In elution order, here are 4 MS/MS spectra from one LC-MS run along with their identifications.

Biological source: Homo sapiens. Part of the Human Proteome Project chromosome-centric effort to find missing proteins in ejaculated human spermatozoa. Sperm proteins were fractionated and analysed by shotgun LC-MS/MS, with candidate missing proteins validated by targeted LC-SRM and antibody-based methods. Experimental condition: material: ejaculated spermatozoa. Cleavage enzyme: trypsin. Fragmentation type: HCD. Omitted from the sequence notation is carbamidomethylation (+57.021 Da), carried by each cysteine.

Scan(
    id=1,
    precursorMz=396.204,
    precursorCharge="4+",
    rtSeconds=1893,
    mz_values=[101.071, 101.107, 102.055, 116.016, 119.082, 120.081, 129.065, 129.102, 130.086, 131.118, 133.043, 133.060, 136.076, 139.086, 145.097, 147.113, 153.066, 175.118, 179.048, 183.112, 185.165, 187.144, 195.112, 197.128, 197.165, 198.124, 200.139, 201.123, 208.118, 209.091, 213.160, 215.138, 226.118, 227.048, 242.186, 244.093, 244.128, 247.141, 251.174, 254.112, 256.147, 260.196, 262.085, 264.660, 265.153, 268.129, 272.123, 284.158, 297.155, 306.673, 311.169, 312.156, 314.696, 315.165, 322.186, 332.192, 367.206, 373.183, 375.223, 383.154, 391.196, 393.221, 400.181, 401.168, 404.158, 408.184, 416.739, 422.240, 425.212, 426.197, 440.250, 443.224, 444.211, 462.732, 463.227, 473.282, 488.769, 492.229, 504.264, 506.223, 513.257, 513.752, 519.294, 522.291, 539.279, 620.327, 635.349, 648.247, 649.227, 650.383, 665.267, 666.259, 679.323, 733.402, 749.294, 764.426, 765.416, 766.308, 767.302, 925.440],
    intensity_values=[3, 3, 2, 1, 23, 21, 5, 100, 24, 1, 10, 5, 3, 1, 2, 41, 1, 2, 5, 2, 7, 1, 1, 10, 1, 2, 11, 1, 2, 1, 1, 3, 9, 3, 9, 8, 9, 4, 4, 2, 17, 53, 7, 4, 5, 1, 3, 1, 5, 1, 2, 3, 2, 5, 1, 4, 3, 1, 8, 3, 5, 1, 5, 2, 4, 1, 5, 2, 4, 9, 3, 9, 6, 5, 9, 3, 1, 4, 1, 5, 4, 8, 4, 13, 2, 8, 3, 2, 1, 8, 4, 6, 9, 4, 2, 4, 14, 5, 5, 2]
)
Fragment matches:
147.113 → y1
260.196 → y2
375.223 → y3
522.291 → y4
650.383 → y5
765.416 → y6
925.440 → y7
463.227 → y7++
513.752 → y8++
504.264 → y12+++
200.139 → b2
315.165 → b3
443.224 → b4
129.102 → y1-H2O
130.086 → y1-NH3
242.186 → y2-H2O
183.112 → b2-NH3
297.155 → b3-H2O
425.212 → b4-H2O
426.197 → b4-NH3
539.279 → b5-NH3
391.196 → int N[Deamidated]KF
404.158 → int CN[Deamidated]K
506.223 → int N[Deamidated]KFD
101.071 → immonium Q
101.107 → immonium K
120.081 → immonium F
133.043 → immonium C(cam)
Rank 1: AKDQLTCN[Deamidated]KFDLK (95%)
Protein: Complement C3 (C3, P01024)
Residues the ladder does not order: none

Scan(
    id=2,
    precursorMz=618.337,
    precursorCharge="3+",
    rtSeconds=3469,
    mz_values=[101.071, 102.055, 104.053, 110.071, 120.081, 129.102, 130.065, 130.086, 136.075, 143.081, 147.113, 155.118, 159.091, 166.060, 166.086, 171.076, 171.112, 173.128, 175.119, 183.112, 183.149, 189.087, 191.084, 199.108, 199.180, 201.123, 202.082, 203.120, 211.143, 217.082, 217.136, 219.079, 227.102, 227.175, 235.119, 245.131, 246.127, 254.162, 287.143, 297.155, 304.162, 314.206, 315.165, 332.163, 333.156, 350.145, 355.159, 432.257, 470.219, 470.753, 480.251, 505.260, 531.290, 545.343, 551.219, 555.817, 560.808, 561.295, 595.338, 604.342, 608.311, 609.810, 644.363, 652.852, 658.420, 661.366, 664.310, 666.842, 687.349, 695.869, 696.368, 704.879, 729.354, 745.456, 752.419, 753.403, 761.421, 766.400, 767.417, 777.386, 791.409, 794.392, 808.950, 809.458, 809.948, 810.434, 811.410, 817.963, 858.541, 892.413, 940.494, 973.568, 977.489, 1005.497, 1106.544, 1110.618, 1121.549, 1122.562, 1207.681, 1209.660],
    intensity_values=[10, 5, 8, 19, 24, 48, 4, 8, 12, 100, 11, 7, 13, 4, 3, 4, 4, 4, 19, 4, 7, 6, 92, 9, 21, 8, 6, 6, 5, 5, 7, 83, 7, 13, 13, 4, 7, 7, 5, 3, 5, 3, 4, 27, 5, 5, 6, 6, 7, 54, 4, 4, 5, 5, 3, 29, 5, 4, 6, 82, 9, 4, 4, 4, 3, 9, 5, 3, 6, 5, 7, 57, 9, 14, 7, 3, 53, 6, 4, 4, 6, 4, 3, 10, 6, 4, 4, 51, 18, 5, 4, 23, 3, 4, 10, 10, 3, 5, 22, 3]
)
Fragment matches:
175.119 → y1
304.162 → y2
432.257 → y3
545.343 → y4
658.420 → y5
745.456 → y6
858.541 → y7
973.568 → y8
1110.618 → y9
555.817 → y9++
1207.681 → y10
604.342 → y10++
661.366 → y11++
704.879 → y12++
761.421 → y13++
817.963 → y14++
219.079 → b2
332.163 → b3
595.338 → y10-H2O++
652.852 → y11-NH3++
695.869 → y12-H2O++
696.368 → y12-NH3++
752.419 → y13-H2O++
809.458 → y14-NH3++
191.084 → a2
173.128 → int LS-CO
183.112 → int LS-H2O
199.180 → int LL-CO
201.123 → int LS
202.082 → int SN
217.136 → int ML-CO
227.175 → int LL
235.119 → int PH
245.131 → int ML
297.155 → int LSN-H2O
314.206 → int LLS
315.165 → int LSN
350.145 → int PHD
102.055 → immonium E
104.053 → immonium M
110.071 → immonium H
Rank 1: SMLLSNPHDLSLLKER (99%)
Protein: Protein DDI1 homolog 1 (DDI1, Q8WTU0)
Residues the ladder does not order: S1-M2

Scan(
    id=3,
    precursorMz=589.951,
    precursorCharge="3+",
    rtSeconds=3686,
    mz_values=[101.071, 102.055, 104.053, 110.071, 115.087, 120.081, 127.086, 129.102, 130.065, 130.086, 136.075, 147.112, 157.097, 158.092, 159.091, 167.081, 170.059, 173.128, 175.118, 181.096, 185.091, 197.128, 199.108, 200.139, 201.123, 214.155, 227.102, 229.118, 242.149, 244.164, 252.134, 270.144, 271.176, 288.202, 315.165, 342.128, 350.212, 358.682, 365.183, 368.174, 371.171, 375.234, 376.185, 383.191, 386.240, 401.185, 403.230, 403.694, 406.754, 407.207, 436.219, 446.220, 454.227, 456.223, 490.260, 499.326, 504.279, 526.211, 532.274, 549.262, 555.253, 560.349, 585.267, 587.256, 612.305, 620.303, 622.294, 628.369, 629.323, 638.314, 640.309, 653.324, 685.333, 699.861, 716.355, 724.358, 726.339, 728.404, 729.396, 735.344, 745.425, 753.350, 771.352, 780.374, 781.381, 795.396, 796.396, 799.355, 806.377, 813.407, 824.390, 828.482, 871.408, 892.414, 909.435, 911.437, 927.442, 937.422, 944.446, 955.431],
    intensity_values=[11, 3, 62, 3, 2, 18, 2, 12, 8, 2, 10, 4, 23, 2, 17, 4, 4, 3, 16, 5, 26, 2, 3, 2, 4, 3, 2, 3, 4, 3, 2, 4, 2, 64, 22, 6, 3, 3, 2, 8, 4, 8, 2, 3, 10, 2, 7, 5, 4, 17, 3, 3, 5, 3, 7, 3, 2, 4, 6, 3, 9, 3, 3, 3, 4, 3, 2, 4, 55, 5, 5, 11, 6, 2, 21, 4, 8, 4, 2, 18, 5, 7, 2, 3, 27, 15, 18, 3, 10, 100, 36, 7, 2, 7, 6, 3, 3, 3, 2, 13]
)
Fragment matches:
175.118 → y1
288.202 → y2
403.230 → y3
532.274 → y4
629.323 → y5
315.165 → y5++
716.355 → y6
358.682 → y6++
813.407 → y7
407.207 → y7++
944.446 → y8
371.171 → b3
555.253 → b5
753.350 → b7
824.390 → b8
955.431 → b9
158.092 → y1-NH3
271.176 → y2-NH3
795.396 → y7-H2O
735.344 → b7-H2O
806.377 → b8-H2O
937.422 → b9-H2O
796.396 → a8
927.442 → a9
157.097 → int PS-CO
167.081 → int PS-H2O
181.096 → int PT-H2O
185.091 → int PS
199.108 → int PT
201.123 → int DL-CO
227.102 → int PE
229.118 → int DL
252.134 → int PTA-H2O
270.144 → int PTA
342.128 → int PED
383.191 → int PSPT
401.185 → int PTAM
454.227 → int PSPTA
526.211 → int PSPED
585.267 → int PSPTAM
102.055 → immonium E
104.053 → immonium M
159.091 → immonium W
Rank 1: WPSPSPTAMPSPEDLR (99%)
Protein: Protein MENT (MENT, Q9BUN1)
Residues the ladder does not order: W1-S3, P4-S5, P6-T7

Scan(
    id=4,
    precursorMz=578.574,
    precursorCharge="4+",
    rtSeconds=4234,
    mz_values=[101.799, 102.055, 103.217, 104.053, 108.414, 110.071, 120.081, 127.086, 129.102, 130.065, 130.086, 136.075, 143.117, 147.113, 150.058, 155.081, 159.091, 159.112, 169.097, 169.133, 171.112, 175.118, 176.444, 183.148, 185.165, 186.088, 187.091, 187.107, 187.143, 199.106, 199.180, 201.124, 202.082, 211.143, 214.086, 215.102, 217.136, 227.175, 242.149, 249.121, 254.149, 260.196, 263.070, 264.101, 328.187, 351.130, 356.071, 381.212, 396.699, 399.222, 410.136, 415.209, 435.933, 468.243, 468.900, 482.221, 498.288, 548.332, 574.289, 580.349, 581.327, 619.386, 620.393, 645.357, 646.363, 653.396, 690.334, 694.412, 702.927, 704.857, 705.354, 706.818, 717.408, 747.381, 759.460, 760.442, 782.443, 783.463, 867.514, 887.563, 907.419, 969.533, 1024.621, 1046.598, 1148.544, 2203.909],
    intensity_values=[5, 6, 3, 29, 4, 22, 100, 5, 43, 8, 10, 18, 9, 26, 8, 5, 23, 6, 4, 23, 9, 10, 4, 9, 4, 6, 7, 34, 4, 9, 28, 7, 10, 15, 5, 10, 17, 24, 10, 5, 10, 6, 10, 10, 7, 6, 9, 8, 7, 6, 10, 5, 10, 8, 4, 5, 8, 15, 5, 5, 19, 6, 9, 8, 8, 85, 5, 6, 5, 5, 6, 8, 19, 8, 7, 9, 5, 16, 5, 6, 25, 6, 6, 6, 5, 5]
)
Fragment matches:
147.113 → y1
260.196 → y2
187.143 → y3++
759.460 → y7
887.563 → y8
1024.621 → y9
548.332 → y10++
653.396 → y12++
435.933 → y12+++
702.927 → y13++
760.442 → y14++
199.106 → b2
399.222 → b4
498.288 → b5
645.357 → b6
907.419 → b8
129.102 → y1-H2O
130.086 → y1-NH3
694.412 → y13-NH3++
381.212 → b4-H2O
171.112 → a2
159.112 → int SV-CO
169.097 → int SV-H2O
183.148 → int PL-CO
187.107 → int SV
199.180 → int LL-CO
201.124 → int LS
211.143 → int PL
215.102 → int DV
227.175 → int LL
263.070 → int M[Oxidation]D
410.136 → int FM[Oxidation]D
102.055 → immonium E
104.053 → immonium M
110.071 → immonium H
120.081 → immonium F
Rank 1: PTLSVFM[Oxidation]DVPLAHKLEGSLLK (99%)
Protein: Putative aspartate aminotransferase, cytoplasmic 2 (GOT1L1, Q8NHS2)
Residues the ladder does not order: P1-T2, L3-S4, P10-L11, L15-S18